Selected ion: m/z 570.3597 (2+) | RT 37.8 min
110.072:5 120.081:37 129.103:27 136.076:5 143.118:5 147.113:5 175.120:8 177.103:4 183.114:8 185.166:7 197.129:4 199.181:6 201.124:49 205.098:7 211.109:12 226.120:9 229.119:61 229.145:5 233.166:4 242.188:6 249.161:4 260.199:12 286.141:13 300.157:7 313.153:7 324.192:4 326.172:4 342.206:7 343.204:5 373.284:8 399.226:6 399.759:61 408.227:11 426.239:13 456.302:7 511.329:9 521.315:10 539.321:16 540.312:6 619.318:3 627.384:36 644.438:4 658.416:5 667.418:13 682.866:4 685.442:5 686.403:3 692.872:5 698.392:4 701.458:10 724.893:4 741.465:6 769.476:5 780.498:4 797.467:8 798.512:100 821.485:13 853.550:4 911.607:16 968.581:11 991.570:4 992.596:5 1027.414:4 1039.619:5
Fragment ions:
201.124	a2
211.109	b2-H2O
226.120	int(PGA)
229.119	b2
242.188	y2-H2O
260.199	y2
313.153	int(PGAS)
324.192	b3-H2O
342.206	b3
373.284	y3
399.759	y8^2+
426.239	int(PGASI)
456.302	y9^2+
539.321	int(PGASIL)
644.438	y6
701.458	y7
780.498	y8-H2O
798.512	y8
911.607	y9
ID: EVLPGASILKL, probability 0.99
Modified residues: none; Molecular formula: C53H94N12O15; Calculated monoisotopic mass: 1138.6962 Da; Error: +7.6 ppm; Intensity explained: 53%; Measured neutral mass: 1138.705 Da; Stretches of unproven order: E1-V2, A6-I8, K10-L11

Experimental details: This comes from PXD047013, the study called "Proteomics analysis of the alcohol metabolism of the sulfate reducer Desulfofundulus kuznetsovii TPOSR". Origin (species): Desulfofundulus sp. TPOSR. Sample conditions: strain: TPOSR (DSM 110707); genome: GCF_011393055.1; material: cells; treatment: lactate (20 mM) as electron donor; time: mid-exponential phase. Digestion protease: trypsin. The spectra come from Orbitrap Exploris 480, and fragmentation was by HCD.